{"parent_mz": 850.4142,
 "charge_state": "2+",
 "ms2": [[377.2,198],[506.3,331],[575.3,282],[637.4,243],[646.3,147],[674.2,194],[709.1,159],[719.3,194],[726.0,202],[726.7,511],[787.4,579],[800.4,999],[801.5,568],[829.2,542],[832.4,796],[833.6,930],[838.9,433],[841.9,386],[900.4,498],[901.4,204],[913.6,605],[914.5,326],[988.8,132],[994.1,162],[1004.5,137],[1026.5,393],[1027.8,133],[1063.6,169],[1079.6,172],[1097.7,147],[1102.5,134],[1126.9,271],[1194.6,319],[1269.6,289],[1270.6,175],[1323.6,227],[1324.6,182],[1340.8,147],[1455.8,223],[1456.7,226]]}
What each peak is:
377.2 y3+
506.3 y4+
575.3 a6+
637.4 y5+
646.3 a7+
674.2 b7+
787.4 b8+
800.4 y6+
801.5 y6+ isotope
841.9 parent-H2O++
900.4 b9+
901.4 b9+ isotope
913.6 y7+
914.5 y7+ isotope
1026.5 y8+
1063.6 b10+
1079.6 y9-H2O+
1097.7 y9+
1194.6 b11+
1269.6 y11+
1270.6 y11+ isotope
1323.6 b12+
1324.6 b12+ isotope
1340.8 y12+
1455.8 y13+
1456.7 y13+ isotope
Possible identities: {"MIDAGDALIYMEPEK(+4)": 0.99}
Mods: a SILAC label on K15
Elemental formula: C74H114[2H]4N16O25S2
Calculated mass: 1698.8147 Da
Error: -0.5 ppm
Share of listed intensity explained: 63%
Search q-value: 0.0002
Source protein: Leucine--tRNA ligase, cytoplasmic (LARS1, Q9P2J5)
Residues the ladder does not order: M1-I2, G5-D6, P13-K15

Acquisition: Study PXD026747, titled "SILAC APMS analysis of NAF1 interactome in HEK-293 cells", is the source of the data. Taxon: Homo sapiens. Sample conditions: strain: Flp-In T-REx 293; material: cells; time: 3 h induction. Enzymatic digestion was performed using trypsin. Spectra were acquired on LTQ Orbitrap Elite. Fragment masses are of low resolution, good to about 0.5 m/z.